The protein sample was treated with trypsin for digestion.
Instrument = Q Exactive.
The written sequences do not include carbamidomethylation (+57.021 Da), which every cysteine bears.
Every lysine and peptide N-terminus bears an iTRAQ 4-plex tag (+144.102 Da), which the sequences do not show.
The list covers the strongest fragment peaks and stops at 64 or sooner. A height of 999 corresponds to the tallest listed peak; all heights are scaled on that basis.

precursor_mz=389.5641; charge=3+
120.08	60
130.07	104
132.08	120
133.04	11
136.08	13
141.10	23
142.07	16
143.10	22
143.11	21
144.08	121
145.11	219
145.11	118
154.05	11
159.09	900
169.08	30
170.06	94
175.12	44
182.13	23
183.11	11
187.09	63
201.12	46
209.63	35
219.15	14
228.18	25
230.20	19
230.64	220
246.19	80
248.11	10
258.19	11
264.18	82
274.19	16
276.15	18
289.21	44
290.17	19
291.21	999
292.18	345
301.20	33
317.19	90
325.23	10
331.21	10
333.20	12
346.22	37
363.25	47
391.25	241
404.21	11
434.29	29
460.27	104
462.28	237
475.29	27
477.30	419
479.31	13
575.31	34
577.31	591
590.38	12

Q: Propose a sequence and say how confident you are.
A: FVADLWK
Match confidence: high

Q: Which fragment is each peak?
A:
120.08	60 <Imm-F>
130.07	104 <n/a>
132.08	120 <n/a>
133.04	11 <n/a>
136.08	13 <n/a>
141.10	23 <n/a>
142.07	16 <n/a>
143.10	22 <n/a>
143.11	21 <n/a>
144.08	121 <n/a>
145.11	219 <cleaved tag>
145.11	118 <n/a>
154.05	11 <n/a>
159.09	900 <Imm-W>
169.08	30 <n/a>
170.06	94 <n/a>
175.12	44 <n/a>
182.13	23 <n/a>
183.11	11 <n/a>
187.09	63 <n/a>
201.12	46 <n/a>
209.63	35 <n/a>
219.15	14 <n/a>
228.18	25 <n/a>
230.20	19 <n/a>
230.64	220 <y(2)-NH3++>
246.19	80 <n/a>
248.11	10 <n/a>
258.19	11 <n/a>
264.18	82 <a(1)+>
274.19	16 <y(1)-NH3+>
276.15	18 <n/a>
289.21	44 <n/a>
290.17	19 <n/a>
291.21	999 <y(1)+>
292.18	345 <b(1)+>
301.20	33 <n/a>
317.19	90 <n/a>
325.23	10 <n/a>
331.21	10 <n/a>
333.20	12 <n/a>
346.22	37 <n/a>
363.25	47 <a(2)+>
391.25	241 <b(2)+>
404.21	11 <n/a>
434.29	29 <a(3)+>
460.27	104 <y(2)-NH3+>
462.28	237 <b(3)+>
475.29	27 <n/a>
477.30	419 <y(2)+>
479.31	13 <n/a>
575.31	34 <n/a>
577.31	591 <b(4)+>
590.38	12 <y(3)+>

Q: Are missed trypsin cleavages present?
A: Count: 0.

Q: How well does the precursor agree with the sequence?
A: The mass error is -2.9 ppm, as the calculated m/z is 389.5652.

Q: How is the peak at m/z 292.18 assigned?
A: The m/z 292.18 peak is b(1)+, meaning the first residue (F), charge 1+.

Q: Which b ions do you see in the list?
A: b1, b2, b3 and b4.